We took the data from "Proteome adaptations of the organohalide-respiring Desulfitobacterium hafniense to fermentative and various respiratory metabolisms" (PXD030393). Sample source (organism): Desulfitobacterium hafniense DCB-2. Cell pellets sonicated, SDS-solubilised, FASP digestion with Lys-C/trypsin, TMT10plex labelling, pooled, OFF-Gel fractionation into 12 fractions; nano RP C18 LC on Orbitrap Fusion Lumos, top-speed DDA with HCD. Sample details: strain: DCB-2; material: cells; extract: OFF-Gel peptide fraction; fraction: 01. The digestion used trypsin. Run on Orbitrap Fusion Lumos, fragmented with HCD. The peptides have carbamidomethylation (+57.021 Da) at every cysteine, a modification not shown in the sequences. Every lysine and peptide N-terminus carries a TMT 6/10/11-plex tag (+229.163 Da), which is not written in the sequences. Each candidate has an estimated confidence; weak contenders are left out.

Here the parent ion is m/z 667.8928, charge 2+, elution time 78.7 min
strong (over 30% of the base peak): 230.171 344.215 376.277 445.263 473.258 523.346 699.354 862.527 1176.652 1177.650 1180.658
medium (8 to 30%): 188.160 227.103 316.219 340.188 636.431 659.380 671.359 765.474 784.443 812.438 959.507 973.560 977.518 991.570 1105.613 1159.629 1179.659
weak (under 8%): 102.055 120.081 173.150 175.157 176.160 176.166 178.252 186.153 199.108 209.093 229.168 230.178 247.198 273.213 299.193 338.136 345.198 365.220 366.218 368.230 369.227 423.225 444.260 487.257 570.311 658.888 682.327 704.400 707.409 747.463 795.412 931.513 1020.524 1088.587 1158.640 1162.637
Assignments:
ion	m/z
y1	376.277
y2	523.346
y3	636.431
y4	765.474
y5	862.527
y6	991.570
b1	344.215
b2	473.258
b3	570.311
b4	699.354
b5	812.438
b6	959.507
y4-H2O	747.463
y6-H2O	973.560
b4-NH3	682.327
b5-NH3	795.412
a1	316.219
a2	445.263
a4	671.359
a5	784.443
a6	931.513
p-H2O(2+)	658.888
p-NH3(2+)	659.380
int(EP-CO)	199.108
int(EP-H2O)	209.093
int(EP)	227.103
int(PEI)	340.188
int(PEIF)	487.257
immonium E	102.055
immonium F	120.081
cleaved tag	230.171
Matches:
#1 NEPEIFK (confidence 99%)
Theoretical neutral mass: 1333.7647 Da
Mass error: +4.7 ppm
Protein's organism: Desulfitobacterium hafniense
Residues whose order the peaks leave open: none